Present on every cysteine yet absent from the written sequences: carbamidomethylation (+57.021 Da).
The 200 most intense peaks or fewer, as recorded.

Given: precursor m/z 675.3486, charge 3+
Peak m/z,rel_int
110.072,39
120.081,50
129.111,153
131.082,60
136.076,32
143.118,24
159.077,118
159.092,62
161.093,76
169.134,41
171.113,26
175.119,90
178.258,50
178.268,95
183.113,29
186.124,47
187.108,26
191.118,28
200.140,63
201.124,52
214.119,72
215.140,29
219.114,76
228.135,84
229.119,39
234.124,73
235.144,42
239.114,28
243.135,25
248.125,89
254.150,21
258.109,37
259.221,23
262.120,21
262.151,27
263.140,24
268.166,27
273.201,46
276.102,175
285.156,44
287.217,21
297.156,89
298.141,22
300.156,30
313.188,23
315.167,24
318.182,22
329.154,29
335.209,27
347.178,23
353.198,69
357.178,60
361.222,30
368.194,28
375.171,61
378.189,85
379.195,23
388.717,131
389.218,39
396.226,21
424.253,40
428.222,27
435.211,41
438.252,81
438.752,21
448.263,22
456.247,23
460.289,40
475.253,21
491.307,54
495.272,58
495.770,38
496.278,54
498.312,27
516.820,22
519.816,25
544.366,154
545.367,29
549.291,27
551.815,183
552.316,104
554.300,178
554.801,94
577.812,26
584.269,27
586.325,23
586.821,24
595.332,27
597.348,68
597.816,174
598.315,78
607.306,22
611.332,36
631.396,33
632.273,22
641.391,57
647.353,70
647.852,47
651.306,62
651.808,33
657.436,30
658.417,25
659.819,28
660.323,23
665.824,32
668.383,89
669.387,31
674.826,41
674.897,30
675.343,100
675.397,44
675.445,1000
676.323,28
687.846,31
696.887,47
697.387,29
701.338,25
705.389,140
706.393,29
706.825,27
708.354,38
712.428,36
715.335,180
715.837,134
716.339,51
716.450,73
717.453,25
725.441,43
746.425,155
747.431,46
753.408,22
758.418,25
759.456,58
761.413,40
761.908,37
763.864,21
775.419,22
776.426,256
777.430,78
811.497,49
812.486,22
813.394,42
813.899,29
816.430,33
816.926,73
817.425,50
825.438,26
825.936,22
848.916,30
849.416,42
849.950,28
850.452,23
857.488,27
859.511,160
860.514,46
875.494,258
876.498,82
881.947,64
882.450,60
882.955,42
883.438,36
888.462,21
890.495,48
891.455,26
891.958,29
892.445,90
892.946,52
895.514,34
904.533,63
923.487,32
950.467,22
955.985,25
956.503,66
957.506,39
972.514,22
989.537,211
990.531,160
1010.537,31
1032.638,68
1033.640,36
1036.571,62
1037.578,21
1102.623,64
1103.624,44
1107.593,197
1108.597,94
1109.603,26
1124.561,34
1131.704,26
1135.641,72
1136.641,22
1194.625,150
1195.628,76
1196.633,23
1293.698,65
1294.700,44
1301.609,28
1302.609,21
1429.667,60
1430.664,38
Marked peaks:
- y1, 175.119
- y2, 262.151
- y3, 361.222
- y4, 460.289
- y5, 597.348
- y6, 668.383
- y8, 895.514
- y8^2, 448.263
- y9, 1010.537
- y10, 1107.593
- y10^2, 554.300
- y11, 1194.625
- y11^2, 597.816
- y12, 1293.698
- y12^2, 647.353
- y13^2, 696.887
- y14^2, 761.413
- y15^2, 825.438
- b3, 276.102
- b4, 375.171
- b6, 632.273
- b17^2, 881.947
- y15-H2O^2, 816.430
- y15-NH3^2, 816.926
- a4, 347.178
- precursor^3, 675.343
- int(VQE), 357.178
- int(VQEV), 456.247
- H immonium, 110.072
- y10^2 M+1, 554.801
- y11^2 M+1, 598.315
- y12^2 M+1, 647.852
- y6 M+1, 669.387
- y13^2 M+1, 697.387
- y14^2 M+1, 761.908
- y15-NH3^2 M+1, 817.425
- y15^2 M+1, 825.936
- b17^2 M+1, 882.450
- b17^2 M+2, 882.955
- y10 M+1, 1108.597
- y10 M+2, 1109.603
- y11 M+1, 1195.628
- y11 M+2, 1196.633
- y12 M+1, 1294.700
Candidate peptides:
1. GAM(+15.99)VQEVVSPDNIAHVVSR | 99%
Theoretical neutral mass: 2023.0157 Da
Matched intensity: 24%
Cleavages seen: 15 of 18
Protein: Chaperone protein ClpB (clpB, Q2K3T4)
Residues: 525-543
Measured neutral mass: 2023.024 Da
Stretches of unproven order: G1-M3, N12-I13

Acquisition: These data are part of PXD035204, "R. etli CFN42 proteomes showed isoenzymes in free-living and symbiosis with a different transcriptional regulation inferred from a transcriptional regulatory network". Species of origin: Rhizobium etli CFN 42. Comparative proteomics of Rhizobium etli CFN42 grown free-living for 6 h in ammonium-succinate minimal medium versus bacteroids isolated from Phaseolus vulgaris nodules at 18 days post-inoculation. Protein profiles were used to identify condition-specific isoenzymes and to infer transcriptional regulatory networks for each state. Protease: trypsin. Precursors were fragmented using HCD; instrument: LTQ.